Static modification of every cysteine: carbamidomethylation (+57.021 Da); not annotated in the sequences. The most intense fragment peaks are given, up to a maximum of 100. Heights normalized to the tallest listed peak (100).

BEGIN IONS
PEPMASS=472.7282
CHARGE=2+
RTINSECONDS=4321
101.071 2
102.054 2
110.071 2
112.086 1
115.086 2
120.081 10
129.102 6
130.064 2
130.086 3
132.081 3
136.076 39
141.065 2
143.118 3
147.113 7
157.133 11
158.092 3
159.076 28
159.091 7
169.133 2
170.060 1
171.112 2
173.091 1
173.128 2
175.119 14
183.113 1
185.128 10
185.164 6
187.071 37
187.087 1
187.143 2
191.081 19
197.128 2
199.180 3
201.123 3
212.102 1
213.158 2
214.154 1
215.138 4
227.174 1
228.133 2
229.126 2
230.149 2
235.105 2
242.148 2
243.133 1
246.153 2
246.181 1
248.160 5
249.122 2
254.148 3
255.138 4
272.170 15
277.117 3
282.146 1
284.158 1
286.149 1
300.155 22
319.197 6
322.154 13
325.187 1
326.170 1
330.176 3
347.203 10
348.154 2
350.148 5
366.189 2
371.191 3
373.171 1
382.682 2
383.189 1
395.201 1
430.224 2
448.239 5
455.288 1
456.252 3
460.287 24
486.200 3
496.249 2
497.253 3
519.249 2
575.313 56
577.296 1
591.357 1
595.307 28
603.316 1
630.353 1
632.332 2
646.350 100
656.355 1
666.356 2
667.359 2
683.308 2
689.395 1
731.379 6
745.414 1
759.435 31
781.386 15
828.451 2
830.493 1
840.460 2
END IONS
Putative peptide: YWFEATK - 0.99
Elemental formula: C47H61N9O12 | Mass error: -2.2 ppm | Precursor neutral mass: 943.442 Da | Order not shown by the fragments: none
Fragment matches: 136.076 imm. Y | 595.307 y5 | 781.386 y6 | 322.154 a2 | 120.081 imm. F | 147.113 y1 | 159.091 imm. W | 319.197 y3 | 129.102 y1-H2O | 248.160 y2 | 350.148 b2 | 448.239 y4 | 130.086 y1-NH3 | 348.154 internal FEA | 102.054 imm. E | 230.149 y2-H2O | 430.224 y4-H2O | 382.682 y6-NH3²⁺ | 577.296 y5-H2O
Likely interfering peptide: LLQHVPVLDTGAR [z=3] - 175.119 y1 | 227.174 b2 | 519.249 y5 | 591.357 b5 | 632.332 y6 | 828.451 y8

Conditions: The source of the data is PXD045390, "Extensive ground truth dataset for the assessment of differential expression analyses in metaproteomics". Protein digestion was performed with trypsin. Mass spectrometer: Orbitrap Exploris 480. Fragmentation method: HCD.